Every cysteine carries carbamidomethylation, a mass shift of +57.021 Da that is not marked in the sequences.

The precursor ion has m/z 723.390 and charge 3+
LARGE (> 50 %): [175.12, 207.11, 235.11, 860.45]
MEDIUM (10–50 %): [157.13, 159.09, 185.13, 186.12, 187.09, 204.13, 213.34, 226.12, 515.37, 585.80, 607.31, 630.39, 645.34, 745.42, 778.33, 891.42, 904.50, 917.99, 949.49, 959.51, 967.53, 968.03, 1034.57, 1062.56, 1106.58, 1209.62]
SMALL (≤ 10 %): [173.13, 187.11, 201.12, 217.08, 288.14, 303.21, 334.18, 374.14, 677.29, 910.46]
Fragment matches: 175.12 = y1 +R; 303.21 = y2 +K; 515.37 = y4 +VI; 630.39 = y5 +D; 745.42 = y6 +D; 860.45 = y7 +D; 959.51 = y8 +V; 1106.58 = y9 +F; 917.99 = y15++; 967.53 = y16++ +V; 235.11 = b2 +SF; 334.18 = b3 +V; 949.49 = b8; 1062.56 = b9 +I; 1209.62 = b10 +F; 207.11 = a2; 1034.57 = a9; 968.03 = y16++ M+1
Suggested sequence: SFVQARPYIFVDDDVIKR (0.99)
PTMs: none | Elemental formula: C100H154N26O28 | Theoretical neutral mass: 2167.1426 Da | Share of listed intensity explained: 58% | Measured neutral mass: 2167.148 Da

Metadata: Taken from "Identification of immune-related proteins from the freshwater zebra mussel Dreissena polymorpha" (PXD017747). Origin (species): Dreissena polymorpha. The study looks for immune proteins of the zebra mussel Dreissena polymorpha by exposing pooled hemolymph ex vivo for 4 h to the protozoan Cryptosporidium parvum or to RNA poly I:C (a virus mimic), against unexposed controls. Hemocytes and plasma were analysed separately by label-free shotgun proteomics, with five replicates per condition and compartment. The digesting enzyme was trypsin. The instrument used was Q Exactive HF.